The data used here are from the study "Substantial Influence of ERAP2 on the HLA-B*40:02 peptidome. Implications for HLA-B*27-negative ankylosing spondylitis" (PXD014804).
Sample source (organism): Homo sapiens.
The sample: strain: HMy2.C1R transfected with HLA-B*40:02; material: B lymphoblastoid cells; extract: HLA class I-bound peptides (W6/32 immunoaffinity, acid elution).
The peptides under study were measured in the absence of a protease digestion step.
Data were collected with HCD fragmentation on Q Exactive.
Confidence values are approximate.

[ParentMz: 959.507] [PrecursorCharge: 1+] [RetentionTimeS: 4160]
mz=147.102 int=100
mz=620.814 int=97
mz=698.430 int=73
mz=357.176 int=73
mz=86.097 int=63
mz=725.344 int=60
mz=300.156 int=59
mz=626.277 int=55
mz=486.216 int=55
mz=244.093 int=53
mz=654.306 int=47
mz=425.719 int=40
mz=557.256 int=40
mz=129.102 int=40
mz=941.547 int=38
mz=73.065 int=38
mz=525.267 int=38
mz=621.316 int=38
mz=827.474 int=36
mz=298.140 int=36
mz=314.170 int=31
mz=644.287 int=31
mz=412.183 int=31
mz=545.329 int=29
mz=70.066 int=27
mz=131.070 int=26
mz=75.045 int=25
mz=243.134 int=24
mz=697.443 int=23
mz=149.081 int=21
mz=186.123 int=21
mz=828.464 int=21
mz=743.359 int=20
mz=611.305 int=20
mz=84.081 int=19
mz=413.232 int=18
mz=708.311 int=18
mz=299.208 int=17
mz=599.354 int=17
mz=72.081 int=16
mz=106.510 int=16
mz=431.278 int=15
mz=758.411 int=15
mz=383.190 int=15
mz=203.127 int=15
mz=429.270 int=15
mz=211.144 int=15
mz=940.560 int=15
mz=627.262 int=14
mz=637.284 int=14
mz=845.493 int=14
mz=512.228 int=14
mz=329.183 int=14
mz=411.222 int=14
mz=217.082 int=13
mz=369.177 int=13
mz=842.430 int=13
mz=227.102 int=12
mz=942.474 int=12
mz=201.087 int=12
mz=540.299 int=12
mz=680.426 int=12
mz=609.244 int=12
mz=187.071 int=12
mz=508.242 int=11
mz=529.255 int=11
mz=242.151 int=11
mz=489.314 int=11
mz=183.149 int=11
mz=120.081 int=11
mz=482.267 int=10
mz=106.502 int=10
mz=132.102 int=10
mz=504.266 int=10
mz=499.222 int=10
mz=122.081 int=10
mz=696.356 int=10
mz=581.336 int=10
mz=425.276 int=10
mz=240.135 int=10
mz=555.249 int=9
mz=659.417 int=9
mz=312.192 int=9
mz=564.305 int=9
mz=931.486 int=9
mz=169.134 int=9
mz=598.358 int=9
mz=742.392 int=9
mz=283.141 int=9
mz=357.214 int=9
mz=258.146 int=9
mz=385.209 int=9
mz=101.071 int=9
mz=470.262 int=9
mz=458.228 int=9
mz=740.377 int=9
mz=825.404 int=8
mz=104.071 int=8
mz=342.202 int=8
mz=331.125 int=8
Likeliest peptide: NELEASVVV (99%)
Modifications: none
Chemical formula: C41H70N10O16
Calculated monoisotopic mass: 958.4971 Da
Cleavages seen: 7 of 8
Protein's organism: Homo sapiens
Residues whose order the peaks leave open: N1-E2
What each peak is:
b2: 244.093
b3: 357.176
b4: 486.216
b5: 557.256
b6: 644.287
b7: 743.359
b8: 842.430
b6-18: 626.277
b6-17: 627.262
b7-18: 725.344
b8-17: 825.404
a3: 329.183
a4: 458.228
parent-17: 942.474
internal ASV-18: 240.135
internal ASV: 258.146
internal LEA: 314.170
internal ASVV: 357.214
immonium V: 72.081
immonium L/I: 86.097